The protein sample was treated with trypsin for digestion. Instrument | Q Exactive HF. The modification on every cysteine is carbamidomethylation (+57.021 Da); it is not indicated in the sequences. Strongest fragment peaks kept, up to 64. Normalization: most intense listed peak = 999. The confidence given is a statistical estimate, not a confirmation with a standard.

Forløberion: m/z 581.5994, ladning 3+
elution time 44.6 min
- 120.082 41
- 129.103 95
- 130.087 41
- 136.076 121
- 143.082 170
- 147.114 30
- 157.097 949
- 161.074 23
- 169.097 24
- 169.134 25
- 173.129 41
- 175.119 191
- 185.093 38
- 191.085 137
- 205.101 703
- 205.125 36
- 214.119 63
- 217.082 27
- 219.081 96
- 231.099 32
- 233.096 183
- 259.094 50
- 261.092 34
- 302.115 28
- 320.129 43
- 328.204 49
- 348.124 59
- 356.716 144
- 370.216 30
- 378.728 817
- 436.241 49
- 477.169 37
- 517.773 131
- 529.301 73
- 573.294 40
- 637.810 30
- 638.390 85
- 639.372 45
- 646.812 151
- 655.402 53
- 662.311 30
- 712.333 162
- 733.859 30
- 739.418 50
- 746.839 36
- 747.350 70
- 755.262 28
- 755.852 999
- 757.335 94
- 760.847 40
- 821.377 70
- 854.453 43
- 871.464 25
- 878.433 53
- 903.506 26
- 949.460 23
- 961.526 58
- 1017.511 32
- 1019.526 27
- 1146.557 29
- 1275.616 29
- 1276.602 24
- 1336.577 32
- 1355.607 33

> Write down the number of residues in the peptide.
Residue count: 14.

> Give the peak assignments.
175.119: y(1) | 655.402: y(5) | 328.204: y(5)^2+ | 378.728: y(6)^2+ | 436.241: y(7)^2+ | 517.773: y(8)^2+ | 646.812: y(10)^2+ | 712.333: y(11)^2+ | 755.852: y(12)^2+ | 821.377: y(13)^2+ | 233.096: b(2) | 320.129: b(3) | 739.418: y(6)-17 | 370.216: y(6)-17^2+ | 854.453: y(7)-17 | 1017.511: y(8)-17 | 1146.557: y(9)-17 | 573.294: y(9)-18^2+ | 637.810: y(10)-18^2+ | 746.839: y(12)-18^2+ | 302.115: b(3)-18 | 205.101: a(2) | 191.085: internal MS-28 | 217.082: internal DT | 219.081: internal MS | 231.099: internal EE-28 | 259.094: internal EE | 261.092: internal ME | 348.124: internal SME | 477.169: internal SMEE | 136.076: imm. Y

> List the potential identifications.
* TMSMEEYDTPNLRR, probability 99%